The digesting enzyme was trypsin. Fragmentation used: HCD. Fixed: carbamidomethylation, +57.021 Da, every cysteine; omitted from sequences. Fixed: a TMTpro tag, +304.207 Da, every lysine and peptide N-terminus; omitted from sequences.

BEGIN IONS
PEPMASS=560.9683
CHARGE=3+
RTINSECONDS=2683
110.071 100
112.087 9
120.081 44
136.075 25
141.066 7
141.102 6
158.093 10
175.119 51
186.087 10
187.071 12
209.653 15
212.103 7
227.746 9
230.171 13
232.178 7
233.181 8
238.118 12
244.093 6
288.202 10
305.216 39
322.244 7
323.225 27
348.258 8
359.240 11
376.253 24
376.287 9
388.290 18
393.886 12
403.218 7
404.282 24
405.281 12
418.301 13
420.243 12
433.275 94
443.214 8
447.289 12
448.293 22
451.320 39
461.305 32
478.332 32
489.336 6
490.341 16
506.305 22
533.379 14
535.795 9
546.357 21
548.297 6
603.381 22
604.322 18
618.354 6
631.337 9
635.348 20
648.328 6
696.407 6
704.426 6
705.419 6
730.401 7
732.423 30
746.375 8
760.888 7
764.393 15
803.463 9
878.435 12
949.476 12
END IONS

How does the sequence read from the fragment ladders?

Given a precursor m/z of 560.9683 and a charge of 3+, the neutral mass equals 1679.883 Da.

y series read C-terminus first; origin at water plus a proton (19.018):
y1 175.119: +156.101 = R
y2 288.202: +113.083 = L/I
y3 359.240: +71.038 = A
y4 506.305: +147.065 = F
y5 635.348: +129.043 = E
y6 764.393: +129.045 = E
y7 878.435: +114.042 = N
y8 949.476: +71.041 = A
MH+ - last y ion: 731.41 = a gap, not read here

b ions in order from the N-terminus, measured from a proton (1.007):
b1 433.275: +432.268 = Q with the terminal +304.21
b2 546.357: +113.082 = L/I
b3 603.381: +57.024 = G
b4 732.423: +129.042 = E
b5 803.463: +71.040 = A

QLGEANEEFALR matches; calculated mass 1679.880 Da. Caveat: nothing in these steps tells L from I.

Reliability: 0.99
Ions assigned:
Imm-R-NH3	112.087
Imm-F	120.081
y1-NH3	158.093
y1	175.119
y2	288.202
cleaved tag	305.216
y3	359.240
a1	405.281
b1	433.275
y4	506.305
b2	546.357
b3	603.381
y5	635.348
a4	704.426
b4	732.423
y6-H2O	746.375
y6	764.393
b5	803.463
y7	878.435
y8	949.476